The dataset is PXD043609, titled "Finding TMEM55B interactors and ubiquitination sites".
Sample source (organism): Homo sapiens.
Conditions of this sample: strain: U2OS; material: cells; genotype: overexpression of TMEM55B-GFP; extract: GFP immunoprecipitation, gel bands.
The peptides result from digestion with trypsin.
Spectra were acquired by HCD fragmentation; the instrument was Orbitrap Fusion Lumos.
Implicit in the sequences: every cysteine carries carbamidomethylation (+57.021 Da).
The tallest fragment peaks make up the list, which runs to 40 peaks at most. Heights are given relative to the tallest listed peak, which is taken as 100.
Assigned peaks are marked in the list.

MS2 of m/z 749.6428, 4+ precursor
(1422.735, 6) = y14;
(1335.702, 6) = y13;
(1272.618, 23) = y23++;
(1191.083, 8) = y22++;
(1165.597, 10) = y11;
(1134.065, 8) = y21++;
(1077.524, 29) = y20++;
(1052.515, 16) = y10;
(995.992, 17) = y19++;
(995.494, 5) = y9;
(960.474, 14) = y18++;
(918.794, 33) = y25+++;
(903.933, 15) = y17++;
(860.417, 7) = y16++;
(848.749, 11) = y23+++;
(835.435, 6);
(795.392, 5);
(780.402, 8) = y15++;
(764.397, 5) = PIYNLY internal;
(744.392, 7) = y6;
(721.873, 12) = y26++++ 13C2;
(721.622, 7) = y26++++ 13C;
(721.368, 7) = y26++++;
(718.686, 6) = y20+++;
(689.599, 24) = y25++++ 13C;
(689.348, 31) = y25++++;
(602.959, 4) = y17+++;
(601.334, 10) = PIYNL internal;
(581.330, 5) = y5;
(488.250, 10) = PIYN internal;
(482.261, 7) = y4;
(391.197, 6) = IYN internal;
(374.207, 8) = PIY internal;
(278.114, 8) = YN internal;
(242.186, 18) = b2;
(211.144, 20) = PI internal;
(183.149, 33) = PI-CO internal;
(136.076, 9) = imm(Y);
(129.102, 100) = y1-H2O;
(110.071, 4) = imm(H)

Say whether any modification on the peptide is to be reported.
No modifications to list.

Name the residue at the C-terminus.
K = lysine.

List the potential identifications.
IKPIYNLYAISCHSGILGGGHYVTYAK
Assignment confidence: 99%
Lower-ranked matches: n/a